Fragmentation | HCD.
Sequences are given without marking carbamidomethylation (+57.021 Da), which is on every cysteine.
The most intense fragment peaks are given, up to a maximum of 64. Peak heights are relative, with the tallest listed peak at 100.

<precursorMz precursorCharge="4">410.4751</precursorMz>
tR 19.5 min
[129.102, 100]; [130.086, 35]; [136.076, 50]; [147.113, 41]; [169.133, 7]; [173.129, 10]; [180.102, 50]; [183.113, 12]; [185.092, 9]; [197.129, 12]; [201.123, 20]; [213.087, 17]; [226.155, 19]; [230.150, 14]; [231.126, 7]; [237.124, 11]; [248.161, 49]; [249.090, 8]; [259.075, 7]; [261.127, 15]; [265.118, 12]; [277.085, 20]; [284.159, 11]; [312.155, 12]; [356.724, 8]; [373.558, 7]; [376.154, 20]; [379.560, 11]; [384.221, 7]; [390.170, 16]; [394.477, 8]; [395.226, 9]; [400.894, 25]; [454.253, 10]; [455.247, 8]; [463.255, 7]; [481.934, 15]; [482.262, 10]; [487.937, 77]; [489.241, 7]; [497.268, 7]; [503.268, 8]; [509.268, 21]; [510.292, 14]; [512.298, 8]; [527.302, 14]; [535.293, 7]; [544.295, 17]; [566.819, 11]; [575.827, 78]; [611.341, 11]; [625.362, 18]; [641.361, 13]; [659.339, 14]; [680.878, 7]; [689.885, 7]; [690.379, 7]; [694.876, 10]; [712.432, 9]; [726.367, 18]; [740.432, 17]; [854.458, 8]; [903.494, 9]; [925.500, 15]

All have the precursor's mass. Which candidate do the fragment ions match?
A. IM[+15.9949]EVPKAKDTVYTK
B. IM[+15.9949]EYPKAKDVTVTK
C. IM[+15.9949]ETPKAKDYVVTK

Final answer: A, IM[+15.9949]EVPKAKDTVYTK. The b and y ions that match come to 17 for A, 7 for B and 7 for C.

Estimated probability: 0.99
Fragment ions: y1 (147.113); y2 (248.161); y4 (510.292); y5 (611.341); y6 (726.367); y7 (854.458); y8 (925.500); y8²⁺ (463.255); y9²⁺ (527.302); y10²⁺ (575.827); y10³⁺ (384.221); y11²⁺ (625.362); y12²⁺ (689.885); y13³⁺ (509.268); b2 (261.127); b3 (390.170); b4 (489.241); y1-H2O (129.102); y1-NH3 (130.086); y2-H2O (230.150); y8-H2O²⁺ (454.253); y10-H2O²⁺ (566.819); y12-H2O²⁺ (680.878); b2-CH4SO (197.129); prec-CH4SO⁴⁺ (394.477); int(TV-CO) (173.129); int(TV-H2O) (183.113); int(TV) (201.123); int(PK) (226.155); int(YT-CO) (237.124); int(M[+15.9949]E-CO) (249.090); int(M[+15.9949]E-H2O) (259.075); int(YT) (265.118); int(M[+15.9949]E) (277.085); int(M[+15.9949]EV) (376.154); int(PKAKDT) (641.361); Y immonium (136.076)